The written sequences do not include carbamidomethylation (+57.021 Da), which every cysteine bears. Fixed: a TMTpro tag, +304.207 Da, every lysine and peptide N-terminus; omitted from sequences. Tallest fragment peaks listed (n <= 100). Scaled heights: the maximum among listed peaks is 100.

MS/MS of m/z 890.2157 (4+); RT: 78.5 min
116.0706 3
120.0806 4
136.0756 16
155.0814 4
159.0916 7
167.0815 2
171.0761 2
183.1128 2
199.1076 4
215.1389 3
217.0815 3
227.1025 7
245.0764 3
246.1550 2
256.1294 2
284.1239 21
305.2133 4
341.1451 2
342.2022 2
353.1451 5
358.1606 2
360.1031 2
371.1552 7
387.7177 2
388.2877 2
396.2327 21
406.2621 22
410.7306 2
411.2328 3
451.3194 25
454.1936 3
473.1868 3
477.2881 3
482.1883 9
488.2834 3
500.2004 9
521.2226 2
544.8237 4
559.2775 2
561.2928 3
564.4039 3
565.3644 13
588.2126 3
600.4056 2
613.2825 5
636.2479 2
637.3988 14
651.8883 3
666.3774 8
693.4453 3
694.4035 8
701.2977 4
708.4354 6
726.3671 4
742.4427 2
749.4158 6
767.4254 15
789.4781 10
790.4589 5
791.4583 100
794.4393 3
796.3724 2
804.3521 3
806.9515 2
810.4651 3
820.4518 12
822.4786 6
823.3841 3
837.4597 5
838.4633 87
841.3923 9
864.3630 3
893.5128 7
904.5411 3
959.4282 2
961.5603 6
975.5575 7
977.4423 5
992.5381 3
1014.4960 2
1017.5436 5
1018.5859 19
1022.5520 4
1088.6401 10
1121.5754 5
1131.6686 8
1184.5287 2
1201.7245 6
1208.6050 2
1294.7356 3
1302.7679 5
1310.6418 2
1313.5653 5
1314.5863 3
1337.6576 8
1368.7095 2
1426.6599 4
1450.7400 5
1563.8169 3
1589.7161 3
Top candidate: TPYTAPGESEILDLDDELYLGGLPENK
Chance of being right: 99%
Calculated mass: 3556.8322 Da
Intensity explained: 67%
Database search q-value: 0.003
Taxon: Mus musculus
Measured neutral mass: 3556.834 Da
Fragment ions: y1 at 451.3194 | y2 at 565.3644 | y3 at 694.4035 | y4 at 791.4583 | y4^2 at 396.2327 | y5 at 904.5411 | y6 at 961.5603 | y7 at 1018.5859 | y8 at 1131.6686 | y9 at 1294.7356 | b1 at 406.2621 | b3 at 666.3774 | b4 at 767.4254 | b5 at 838.4633 | b7 at 992.5381 | b8 at 1121.5754 | b9 at 1208.6050 | b10 at 1337.6576 | b11 at 1450.7400 | b12 at 1563.8169 | y4-NH3^2 at 387.7177 | b4-H2O at 749.4158 | b5-H2O at 820.4518 | a5 at 810.4651 | int(PG) at 155.0814 | int(PE-CO) at 199.1076 | int(ES) at 217.0815 | int(PE) at 227.1025 | int(DE) at 245.0764 | int(PGE) at 284.1239 | int(PEN) at 341.1451 | int(ILD) at 342.2022 | int(DEL) at 358.1606 | int(DDE) at 360.1031 | int(PGES) at 371.1552 | int(LDDE) at 473.1868 | int(PGESE) at 500.2004 | int(DELY) at 521.2226 | int(PGESEI) at 613.2825 | imm(Y) at 136.0756 | tag ion at 305.2133

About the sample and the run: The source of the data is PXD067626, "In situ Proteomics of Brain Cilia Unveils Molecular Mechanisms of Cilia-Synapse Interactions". Sample: Mus musculus. Recorded for this sample: extract: streptavidin-enriched biotinylated proteins. The peptides result from digestion with trypsin. Peptide fragmentation: HCD.